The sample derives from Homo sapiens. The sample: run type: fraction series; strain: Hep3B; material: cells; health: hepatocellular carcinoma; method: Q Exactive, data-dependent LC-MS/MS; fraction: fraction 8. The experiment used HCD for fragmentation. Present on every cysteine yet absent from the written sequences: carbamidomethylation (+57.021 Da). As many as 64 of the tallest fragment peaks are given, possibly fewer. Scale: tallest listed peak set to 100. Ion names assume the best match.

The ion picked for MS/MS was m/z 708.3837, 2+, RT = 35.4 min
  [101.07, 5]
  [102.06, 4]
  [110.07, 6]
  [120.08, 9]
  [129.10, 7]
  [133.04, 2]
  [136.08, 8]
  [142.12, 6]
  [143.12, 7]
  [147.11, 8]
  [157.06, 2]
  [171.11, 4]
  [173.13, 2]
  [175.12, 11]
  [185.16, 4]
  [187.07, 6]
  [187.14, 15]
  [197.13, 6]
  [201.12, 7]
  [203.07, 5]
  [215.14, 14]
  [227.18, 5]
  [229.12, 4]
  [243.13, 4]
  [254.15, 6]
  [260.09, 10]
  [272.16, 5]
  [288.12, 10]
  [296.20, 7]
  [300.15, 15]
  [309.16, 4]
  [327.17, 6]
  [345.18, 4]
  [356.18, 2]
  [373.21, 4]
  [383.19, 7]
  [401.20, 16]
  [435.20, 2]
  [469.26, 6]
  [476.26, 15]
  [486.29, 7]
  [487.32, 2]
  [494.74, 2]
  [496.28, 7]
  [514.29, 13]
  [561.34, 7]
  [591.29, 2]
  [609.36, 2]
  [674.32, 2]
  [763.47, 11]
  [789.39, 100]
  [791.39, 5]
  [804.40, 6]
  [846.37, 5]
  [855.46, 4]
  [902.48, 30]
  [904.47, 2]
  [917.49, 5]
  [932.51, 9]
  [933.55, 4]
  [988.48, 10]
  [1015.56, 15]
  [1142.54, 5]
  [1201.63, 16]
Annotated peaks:
175.12 y_1
476.26 y_4
591.29 y_5
789.39 y_7
902.48 y_8
1015.56 y_9
1201.63 y_11
215.14 b_2
272.16 b_3
401.20 b_4
514.29 b_5
674.32 y_6-H2O
197.13 b_2-H2O
254.15 b_3-H2O
383.19 b_4-H2O
496.28 b_5-H2O
609.36 b_6-H2O
187.14 a_2
373.21 a_4
486.29 a_5
187.07 internal GE
227.18 internal LL
243.13 internal EL
288.12 internal TGE
300.15 internal GEL
102.06 E immonium
Likeliest peptide: LTGELLPTDGMIR - high
Modified residues: none; Elemental formula: C61H106N16O20S; Calculated monoisotopic mass: 1414.7490 Da; Precursor error: +2.7 ppm; Explained intensity: 62%; Backbone bonds with an ion: 8 of 12; Protein: ATP-binding cassette sub-family F member 2 (ABCF2, Q9UG63); Protein positions: 443-455; Organism: Homo sapiens